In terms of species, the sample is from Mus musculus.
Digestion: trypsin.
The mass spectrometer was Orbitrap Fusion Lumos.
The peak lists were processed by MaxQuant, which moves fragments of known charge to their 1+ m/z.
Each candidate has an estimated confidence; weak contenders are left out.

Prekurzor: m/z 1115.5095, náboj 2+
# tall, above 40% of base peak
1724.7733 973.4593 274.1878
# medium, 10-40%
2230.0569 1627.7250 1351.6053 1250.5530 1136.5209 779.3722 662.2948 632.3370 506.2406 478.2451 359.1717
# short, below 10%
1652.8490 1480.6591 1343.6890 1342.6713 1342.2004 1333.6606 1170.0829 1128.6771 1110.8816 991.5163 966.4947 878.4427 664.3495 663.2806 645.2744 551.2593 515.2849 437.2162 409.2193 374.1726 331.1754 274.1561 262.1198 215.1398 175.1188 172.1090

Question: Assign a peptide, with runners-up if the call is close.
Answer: PGFGFPFETNYPEDSGVDVR - 0.99

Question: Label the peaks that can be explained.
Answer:
y1	175.12
int(GFG)	262.12
a3	274.16
y2	274.19
a4	331.18
b4	359.17
int(PFE)	374.17
a5	478.25
b5	506.24
y6	632.34
y9	973.46
y10	1136.52
y12	1351.61
y13	1480.66
y14	1627.73
y15	1724.77

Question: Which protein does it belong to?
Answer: Ubiquitin carboxyl-terminal hydrolase 26 (Usp26, Q99MX1), residues 225 to 244.